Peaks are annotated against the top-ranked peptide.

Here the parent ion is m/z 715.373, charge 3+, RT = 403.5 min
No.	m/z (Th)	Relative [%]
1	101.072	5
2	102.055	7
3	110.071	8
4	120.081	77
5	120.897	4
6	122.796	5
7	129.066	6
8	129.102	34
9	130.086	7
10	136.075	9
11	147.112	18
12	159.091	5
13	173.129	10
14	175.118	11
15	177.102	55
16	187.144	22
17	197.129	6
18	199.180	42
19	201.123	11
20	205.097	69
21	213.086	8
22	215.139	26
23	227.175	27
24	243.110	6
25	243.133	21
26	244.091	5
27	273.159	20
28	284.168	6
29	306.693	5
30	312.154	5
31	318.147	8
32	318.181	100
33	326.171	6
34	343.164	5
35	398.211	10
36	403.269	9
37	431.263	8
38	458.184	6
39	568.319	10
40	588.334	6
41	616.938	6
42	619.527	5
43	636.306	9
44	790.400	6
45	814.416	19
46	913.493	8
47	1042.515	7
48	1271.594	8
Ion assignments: y1 = 147.112 | y2 = 284.168 | y3 = 398.211 | y5 = 568.319 | y7 = 814.416 | y8 = 913.493 | y9 = 1042.515 | y11 = 1271.594 | y11²⁺ = 636.306 | b2 = 205.097 | b3 = 318.181 | b4 = 431.263 | y1-H2O = 129.102 | y1-NH3 = 130.086 | a2 = 177.102 | a4 = 403.269 | TV-CO internal = 173.129 | LI-CO internal = 199.180 | TV internal = 201.123 | LE-CO internal = 215.139 | LI internal = 227.175 | LE internal = 243.133 | NE internal = 244.091 | VM[Oxidation]A internal = 318.147 | VDNE internal = 458.184 | E immonium = 102.055 | H immonium = 110.071 | F immonium = 120.081
Best hit: GFLILETVDNEVVM[Oxidation]AVNHK (99%)
Theoretical neutral mass: 2143.0983 Da
Bond coverage: 11 of 18
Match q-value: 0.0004
From protein: VPS10 domain-containing protein (TRIADDRAFT_58583, B3S339)
Position in protein: 356-374
Measured neutral mass: 2143.097 Da

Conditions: The biological source of the sample is Trichoplax sp. H2. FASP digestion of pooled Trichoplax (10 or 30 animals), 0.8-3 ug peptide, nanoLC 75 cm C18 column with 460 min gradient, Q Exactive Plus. Recorded for this sample: material: whole animals. For digestion, trypsin was used. Fragmentation technique: HCD.